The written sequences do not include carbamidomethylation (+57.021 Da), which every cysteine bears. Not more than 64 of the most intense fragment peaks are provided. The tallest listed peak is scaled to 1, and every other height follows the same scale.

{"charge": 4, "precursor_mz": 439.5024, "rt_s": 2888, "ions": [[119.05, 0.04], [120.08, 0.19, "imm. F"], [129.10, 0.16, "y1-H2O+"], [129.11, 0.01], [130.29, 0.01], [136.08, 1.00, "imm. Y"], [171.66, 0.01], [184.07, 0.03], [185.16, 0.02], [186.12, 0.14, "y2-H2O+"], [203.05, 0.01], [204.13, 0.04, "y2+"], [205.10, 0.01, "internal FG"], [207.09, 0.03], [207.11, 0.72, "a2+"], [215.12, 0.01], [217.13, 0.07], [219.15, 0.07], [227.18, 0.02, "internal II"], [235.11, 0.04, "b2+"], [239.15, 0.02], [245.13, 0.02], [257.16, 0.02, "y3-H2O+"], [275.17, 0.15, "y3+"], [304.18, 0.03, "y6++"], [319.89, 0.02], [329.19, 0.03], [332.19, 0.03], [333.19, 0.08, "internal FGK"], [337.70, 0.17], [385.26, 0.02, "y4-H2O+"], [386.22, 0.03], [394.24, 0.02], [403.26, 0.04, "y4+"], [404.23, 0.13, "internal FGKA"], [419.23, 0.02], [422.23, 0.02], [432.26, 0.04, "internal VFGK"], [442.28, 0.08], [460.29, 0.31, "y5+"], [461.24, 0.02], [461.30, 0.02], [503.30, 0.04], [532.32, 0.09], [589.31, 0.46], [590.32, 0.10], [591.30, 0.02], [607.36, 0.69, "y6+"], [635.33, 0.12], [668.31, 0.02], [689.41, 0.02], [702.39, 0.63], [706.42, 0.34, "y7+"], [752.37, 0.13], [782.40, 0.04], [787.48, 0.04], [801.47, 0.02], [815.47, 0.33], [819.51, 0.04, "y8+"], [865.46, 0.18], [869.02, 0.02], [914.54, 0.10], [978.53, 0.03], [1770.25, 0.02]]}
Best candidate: AYGIRFDIIVFGKAGK - confident
Mods: none
Precursor error: -4.2 ppm
Bonds covered: 8 of 15
Taxon: Homo sapiens
Neutral mass: 1753.980 Da

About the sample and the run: Organism of origin: Homo sapiens. Protein cleavage by trypsin. Fragmentation technique: HCD.